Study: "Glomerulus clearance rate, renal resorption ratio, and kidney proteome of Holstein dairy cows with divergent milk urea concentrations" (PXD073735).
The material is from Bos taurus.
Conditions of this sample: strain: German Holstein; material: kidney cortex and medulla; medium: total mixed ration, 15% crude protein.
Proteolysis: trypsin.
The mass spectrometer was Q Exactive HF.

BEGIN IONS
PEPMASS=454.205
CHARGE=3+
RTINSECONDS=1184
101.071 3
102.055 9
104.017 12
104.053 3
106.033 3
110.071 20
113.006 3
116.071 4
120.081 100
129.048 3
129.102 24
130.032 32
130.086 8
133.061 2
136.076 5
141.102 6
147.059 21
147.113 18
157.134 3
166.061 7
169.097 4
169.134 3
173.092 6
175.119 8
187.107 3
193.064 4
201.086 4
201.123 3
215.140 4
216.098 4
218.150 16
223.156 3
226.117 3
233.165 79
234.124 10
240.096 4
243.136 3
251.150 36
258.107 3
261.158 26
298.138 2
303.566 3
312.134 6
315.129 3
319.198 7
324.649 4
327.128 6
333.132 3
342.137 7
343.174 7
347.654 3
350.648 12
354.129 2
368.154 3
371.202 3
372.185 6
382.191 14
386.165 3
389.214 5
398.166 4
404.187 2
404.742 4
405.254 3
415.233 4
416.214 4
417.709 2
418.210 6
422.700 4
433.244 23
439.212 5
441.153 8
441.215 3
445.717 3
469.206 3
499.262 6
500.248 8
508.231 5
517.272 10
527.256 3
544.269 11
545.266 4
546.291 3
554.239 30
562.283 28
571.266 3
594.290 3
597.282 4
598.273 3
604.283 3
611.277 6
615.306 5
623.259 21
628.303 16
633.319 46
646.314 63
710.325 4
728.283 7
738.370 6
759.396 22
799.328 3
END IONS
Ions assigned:
147.113 → y1
218.150 → y2
319.198 → y3
433.244 → y4
562.283 → y5
633.319 → y6
404.187 → y7²⁺
251.150 → b2
382.191 → b3
439.212 → b4
554.239 → b5
728.283 → b6
799.328 → b7
129.102 → y1-H2O
130.086 → y1-NH3
201.123 → y2-NH3
415.233 → y4-H2O
416.214 → y4-NH3
544.269 → y5-H2O
615.306 → y6-H2O
223.156 → a2
315.129 → internal AEN
441.153 → internal HMGN[Deamidated]
102.055 → Imm-E
104.053 → Imm-M
110.071 → Imm-H
Putative peptide: IHMGN[Deamidated]C[Propionamide]AENTAK [very strong, 99%]
Modifications: deamidation on N5 and propionamide on C6
Formula: C54H89N17O20S2
Calculated mass: 1359.5911 Da
Matched intensity: 34%
Bonds covered: 10 of 11
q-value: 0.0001
Protein match: Acetyl-CoA acetyltransferase, mitochondrial (ACAT1, Q29RZ0)
Position in protein: 186-197
Observed mass: 1359.593 Da
Order taken from the database: I1-H2